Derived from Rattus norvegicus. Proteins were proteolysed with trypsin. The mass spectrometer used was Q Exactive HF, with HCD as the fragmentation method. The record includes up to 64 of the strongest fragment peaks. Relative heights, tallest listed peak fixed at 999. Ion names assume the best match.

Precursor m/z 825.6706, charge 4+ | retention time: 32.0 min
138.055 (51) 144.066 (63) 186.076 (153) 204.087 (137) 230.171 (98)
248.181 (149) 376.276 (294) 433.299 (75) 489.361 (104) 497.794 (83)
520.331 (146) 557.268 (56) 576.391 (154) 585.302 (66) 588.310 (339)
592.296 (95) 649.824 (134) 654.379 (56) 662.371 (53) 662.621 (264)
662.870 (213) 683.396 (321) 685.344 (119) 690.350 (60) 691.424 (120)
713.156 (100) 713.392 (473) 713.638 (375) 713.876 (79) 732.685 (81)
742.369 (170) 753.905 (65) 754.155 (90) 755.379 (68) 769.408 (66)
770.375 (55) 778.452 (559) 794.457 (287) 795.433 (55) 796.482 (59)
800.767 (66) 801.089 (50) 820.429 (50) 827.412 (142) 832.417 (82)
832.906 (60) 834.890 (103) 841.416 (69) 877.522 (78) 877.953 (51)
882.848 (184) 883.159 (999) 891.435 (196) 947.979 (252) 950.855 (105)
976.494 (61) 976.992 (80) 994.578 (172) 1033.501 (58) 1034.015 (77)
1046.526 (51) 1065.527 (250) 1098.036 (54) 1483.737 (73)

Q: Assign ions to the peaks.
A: y5 at 778.452; y1 at 376.276; b15^2 at 947.979; b14^2 at 891.435; y3 at 576.391; y4 at 691.424; y2 at 489.361; b13^2 at 834.890; intact tag at 230.171; b9^2 at 592.296; b16^2+i at 976.992; y6 at 877.522; b21^3 at 841.416; b5 at 755.379; b16^2 at 976.494; b11^2 at 690.350; b17^2 at 1033.501; b19^3 at 770.375; b18^2 at 1098.036; b8 at 1046.526

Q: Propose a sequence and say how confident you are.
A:
- [TMT6plex]-NPEGQGPHHPVEC[Carbamidomethyl]LIGNENNVSDSIK[TMT6plex] (almost certain, 99%)